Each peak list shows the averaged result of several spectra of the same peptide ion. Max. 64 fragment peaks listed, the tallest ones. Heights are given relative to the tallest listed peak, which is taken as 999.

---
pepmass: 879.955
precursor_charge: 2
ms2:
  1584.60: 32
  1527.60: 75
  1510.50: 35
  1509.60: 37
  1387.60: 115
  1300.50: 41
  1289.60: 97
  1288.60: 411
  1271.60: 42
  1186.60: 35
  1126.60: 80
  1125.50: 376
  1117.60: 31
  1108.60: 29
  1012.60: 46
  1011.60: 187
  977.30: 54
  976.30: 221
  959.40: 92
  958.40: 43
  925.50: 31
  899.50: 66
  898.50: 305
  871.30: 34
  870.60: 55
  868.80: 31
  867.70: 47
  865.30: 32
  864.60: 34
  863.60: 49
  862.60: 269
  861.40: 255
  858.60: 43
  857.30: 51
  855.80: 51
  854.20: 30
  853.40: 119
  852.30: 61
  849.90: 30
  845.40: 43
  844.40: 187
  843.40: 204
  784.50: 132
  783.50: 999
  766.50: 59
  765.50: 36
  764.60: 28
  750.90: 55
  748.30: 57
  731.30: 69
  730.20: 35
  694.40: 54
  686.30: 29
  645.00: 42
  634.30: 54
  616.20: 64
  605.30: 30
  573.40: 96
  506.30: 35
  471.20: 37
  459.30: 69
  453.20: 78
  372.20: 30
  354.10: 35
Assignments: y4+ 459.30, y5+ 573.40, y6+ 686.30, y7+ 783.50, y8+ 898.50, y9+ 1011.60, y9++ 506.30, y10+ 1125.50, y11+ 1288.60, y11++ 645.00, y12+ 1387.60, y12++ 694.40, y13++ 750.90, b3+ 372.20, b4+ 471.20, b5+ 634.30, b6+ 748.30, b7+ 861.40, b8+ 976.30, b10+ 1186.60, b11+ 1300.50, b13+ 1527.60, b14+ 1584.60, y7-H2O+ 765.50, y7-NH3+ 766.50, y10-NH3+ 1108.60, y11-NH3+ 1271.60, b3-H2O+ 354.10, b4-H2O+ 453.20, b5-H2O+ 616.20, b6-H2O+ 730.20, b6-NH3+ 731.30, b7-H2O+ 843.40, b8-H2O+ 958.40, b8-NH3+ 959.40, b13-H2O+ 1509.60, y7+ iso1 784.50, y8+ iso1 899.50, b8+ iso1 977.30, y9+ iso1 1012.60, y10+ iso1 1126.60, y11+ iso1 1289.60, b13-H2O+ iso1 1510.50
Match: EEIVYNLDPLNNLGR, probability 99%
Modified residues: none | Backbone bonds with an ion: 12 of 14 | Species: Rattus norvegicus | Order not shown by the fragments: N12-L13

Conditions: Material from Rattus norvegicus was analysed. Fragmentation: CID. The fragment scans are low resolution (about ±0.5 m/z).